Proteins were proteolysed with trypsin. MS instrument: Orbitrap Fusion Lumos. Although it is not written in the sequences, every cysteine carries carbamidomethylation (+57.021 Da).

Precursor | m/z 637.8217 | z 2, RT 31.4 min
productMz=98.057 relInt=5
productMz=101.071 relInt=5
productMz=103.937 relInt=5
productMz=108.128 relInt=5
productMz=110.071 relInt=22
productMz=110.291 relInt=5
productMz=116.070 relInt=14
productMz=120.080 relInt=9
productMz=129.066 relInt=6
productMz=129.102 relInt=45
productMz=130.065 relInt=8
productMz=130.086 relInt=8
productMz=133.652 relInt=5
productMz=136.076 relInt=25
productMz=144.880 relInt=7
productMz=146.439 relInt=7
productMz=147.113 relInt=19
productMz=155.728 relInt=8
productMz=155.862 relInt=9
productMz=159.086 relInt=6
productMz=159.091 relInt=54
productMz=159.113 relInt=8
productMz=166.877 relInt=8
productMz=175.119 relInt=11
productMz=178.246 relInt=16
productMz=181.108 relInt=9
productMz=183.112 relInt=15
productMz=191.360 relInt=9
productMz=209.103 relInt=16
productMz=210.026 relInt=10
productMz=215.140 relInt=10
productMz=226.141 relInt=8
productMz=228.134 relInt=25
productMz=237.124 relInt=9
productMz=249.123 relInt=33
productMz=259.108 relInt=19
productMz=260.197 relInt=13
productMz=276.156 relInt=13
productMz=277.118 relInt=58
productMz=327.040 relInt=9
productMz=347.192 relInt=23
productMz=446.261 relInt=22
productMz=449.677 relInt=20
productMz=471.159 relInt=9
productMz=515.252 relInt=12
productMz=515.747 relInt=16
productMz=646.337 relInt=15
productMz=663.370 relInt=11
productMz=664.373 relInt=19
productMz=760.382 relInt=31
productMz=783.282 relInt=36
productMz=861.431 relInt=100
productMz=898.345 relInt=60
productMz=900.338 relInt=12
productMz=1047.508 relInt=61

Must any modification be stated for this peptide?
Negative.

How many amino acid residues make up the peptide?
The peptide is 12 residues long.

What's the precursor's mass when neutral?
Using (m/z − 1.00728) × 2, the mass is 1273.629 Da.

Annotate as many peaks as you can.
861.431 is y8, 1047.508 is y9, 159.091 is imm. W, 129.102 is y1-H2O, 760.382 is y7, 228.134 is b3, 347.192 is y3, 446.261 is y4, 147.113 is y1, 515.747 is y9-NH3++, 646.337 is y6, 276.156 is y2, 130.086 is y1-NH3, 129.066 is b2, 101.071 is a2

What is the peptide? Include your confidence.
GAVWTNAEVAEK, 0.99

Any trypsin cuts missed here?
None present.

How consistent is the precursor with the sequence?
The theoretical value, m/z 637.8224, yields a relative error of -1.1 ppm.